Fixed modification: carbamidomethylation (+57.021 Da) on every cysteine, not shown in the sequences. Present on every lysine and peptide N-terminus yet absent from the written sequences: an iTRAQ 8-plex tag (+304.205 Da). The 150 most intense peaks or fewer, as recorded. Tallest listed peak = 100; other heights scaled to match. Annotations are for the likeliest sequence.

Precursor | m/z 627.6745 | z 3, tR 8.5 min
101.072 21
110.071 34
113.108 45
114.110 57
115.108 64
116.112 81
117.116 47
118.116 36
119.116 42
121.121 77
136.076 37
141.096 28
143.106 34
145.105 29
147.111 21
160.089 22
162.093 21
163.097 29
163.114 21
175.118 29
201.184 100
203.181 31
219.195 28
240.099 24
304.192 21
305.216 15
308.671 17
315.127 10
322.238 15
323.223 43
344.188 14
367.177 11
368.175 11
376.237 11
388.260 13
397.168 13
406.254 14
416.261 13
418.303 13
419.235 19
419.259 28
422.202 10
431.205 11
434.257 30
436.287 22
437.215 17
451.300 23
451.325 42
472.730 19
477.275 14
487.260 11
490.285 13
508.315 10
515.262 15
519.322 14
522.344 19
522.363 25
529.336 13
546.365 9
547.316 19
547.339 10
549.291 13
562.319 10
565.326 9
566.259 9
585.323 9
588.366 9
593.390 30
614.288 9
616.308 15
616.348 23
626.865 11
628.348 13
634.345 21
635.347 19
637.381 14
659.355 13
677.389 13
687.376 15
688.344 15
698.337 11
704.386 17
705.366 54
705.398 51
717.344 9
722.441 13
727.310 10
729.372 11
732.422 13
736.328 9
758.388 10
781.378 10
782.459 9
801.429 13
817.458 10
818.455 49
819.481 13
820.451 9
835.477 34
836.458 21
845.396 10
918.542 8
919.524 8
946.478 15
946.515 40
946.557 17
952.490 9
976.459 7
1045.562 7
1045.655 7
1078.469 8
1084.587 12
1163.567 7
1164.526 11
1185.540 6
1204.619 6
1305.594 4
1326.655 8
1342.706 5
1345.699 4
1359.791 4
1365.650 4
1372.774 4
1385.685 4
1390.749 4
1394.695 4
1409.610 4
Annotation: y1 = 451.325, y2 = 522.363, y3 = 593.390, y4 = 722.441, b1 = 419.259, b2 = 547.316, b3 = 634.345, b5 = 818.455, b6 = 946.515, y4-NH3 = 705.398, b3-H2O = 616.348, b4-H2O = 687.376, b4-NH3 = 688.344, b5-NH3 = 801.429, b10-NH3 = 1342.706, a2 = 519.322, imm(Q) = 101.072, cleaved tag = 305.216, tag reporter = 113.108, tag reporter = 114.110, tag reporter = 115.108, tag reporter = 116.112, tag reporter = 117.116, tag reporter = 118.116, tag reporter = 119.116, tag reporter = 121.121
Sequences that fit:
  NQSALQVNEAAK | 99%
PTMs: only the fixed ones | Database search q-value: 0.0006 | Neutral mass: 1880.002 Da | Residues whose order the peaks leave open: A4-L5, V7-N8

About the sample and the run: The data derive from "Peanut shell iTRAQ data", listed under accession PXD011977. Sample organism: Arachis hypogaea. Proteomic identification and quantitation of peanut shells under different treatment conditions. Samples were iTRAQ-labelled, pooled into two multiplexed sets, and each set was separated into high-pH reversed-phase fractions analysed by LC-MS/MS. The sample: run type: fraction series; material: shell; extract: high-pH reversed-phase peptide fraction; itraq channels: mixed treatment conditions. Proteins were subjected to digestion with trypsin. Which instrument? TripleTOF 5600.